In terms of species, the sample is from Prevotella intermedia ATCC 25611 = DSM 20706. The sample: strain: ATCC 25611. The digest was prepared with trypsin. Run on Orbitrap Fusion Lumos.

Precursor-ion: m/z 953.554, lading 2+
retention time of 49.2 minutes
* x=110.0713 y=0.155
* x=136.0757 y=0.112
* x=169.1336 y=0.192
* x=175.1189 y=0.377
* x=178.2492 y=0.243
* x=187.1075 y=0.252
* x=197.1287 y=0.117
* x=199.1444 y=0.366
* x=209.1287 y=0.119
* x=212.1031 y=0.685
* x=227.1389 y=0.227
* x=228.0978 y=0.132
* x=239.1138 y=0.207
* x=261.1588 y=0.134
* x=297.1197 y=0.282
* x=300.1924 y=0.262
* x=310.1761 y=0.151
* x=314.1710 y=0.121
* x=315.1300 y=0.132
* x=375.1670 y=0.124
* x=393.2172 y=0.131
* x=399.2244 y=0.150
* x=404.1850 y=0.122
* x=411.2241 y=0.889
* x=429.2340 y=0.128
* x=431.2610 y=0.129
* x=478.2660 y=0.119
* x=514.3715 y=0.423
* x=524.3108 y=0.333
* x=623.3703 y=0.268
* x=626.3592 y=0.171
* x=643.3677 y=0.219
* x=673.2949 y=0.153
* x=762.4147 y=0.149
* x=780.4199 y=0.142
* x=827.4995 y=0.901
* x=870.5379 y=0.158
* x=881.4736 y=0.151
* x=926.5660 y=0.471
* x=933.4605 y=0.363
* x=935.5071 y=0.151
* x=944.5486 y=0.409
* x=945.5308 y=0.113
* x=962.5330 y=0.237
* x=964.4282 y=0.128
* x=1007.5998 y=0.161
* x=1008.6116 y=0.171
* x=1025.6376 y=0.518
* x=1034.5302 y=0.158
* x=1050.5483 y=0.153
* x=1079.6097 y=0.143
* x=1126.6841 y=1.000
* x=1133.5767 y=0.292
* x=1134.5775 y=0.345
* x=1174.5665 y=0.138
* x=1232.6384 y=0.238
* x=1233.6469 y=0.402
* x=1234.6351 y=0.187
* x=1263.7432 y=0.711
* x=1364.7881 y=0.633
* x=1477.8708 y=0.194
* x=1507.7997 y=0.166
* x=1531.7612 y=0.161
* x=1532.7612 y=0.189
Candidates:
* [+26.0157]-VTTTLTHTVVPTDILIR | probable, 85%
PTMs: an acetaldehyde adduct on the N-terminus
Share of listed intensity explained: 61%
Backbone bonds with an ion: 10 of 16
Precursor neutral mass: 1905.093 Da
Matched peaks: y10 at 1126.68 | y7 at 827.50 | b4-H2O at 411.22 | y11 at 1263.74 | y12 at 1364.79 | y9 at 1025.64 | y8 at 926.57 | y4 at 514.37 | precursor-H2O^2 at 944.55 | y1 at 175.12 | a2 at 199.14 | b5-H2O at 524.31 | y11-H2O^2 at 623.37 | a3 at 300.19 | b9-H2O at 962.53 | b2 at 227.14 | b6 at 643.37 | int TH at 239.11 | y13 at 1477.87 | int VP-CO at 169.13 | y9-NH3 at 1008.61 | imm H at 110.07 | b3-H2O at 310.18 | b8 at 881.47 | b7-H2O at 762.41 | b10 at 1079.61 | b7 at 780.42 | b4 at 429.23 | b2-H2O at 209.13 | int VP at 197.13